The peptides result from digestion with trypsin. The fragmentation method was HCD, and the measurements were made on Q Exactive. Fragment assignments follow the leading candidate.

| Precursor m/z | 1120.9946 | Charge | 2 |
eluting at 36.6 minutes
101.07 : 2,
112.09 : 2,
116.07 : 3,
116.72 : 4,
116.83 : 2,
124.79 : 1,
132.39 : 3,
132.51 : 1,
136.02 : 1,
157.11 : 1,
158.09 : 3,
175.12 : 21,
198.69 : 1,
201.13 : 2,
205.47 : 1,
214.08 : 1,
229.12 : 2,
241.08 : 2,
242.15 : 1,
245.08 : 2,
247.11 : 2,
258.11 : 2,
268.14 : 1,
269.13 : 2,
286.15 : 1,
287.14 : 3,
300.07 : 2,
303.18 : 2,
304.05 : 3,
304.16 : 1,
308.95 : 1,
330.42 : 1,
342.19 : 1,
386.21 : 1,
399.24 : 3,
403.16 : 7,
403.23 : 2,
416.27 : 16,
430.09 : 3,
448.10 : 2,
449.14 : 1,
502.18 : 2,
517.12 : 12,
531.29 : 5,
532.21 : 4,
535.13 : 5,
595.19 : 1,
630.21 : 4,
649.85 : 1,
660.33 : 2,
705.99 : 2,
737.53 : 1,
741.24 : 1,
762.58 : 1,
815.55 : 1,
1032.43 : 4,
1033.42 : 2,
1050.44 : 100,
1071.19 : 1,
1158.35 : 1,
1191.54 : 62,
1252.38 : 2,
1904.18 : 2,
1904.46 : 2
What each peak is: y1 175.12; y2 303.18; y10 1191.54; b7 1050.44; y1-H2O 157.11; y1-NH3 158.09; y2-NH3 286.15; b7-H2O 1032.43; internal EQ 258.11; R-NH3 immonium 112.09
Rank 1: (tmt)-EYC(cam)GSHSVGEGAC(cam)WEQR
How sure: 50%
Alternative assignments: another sequence or form (50%)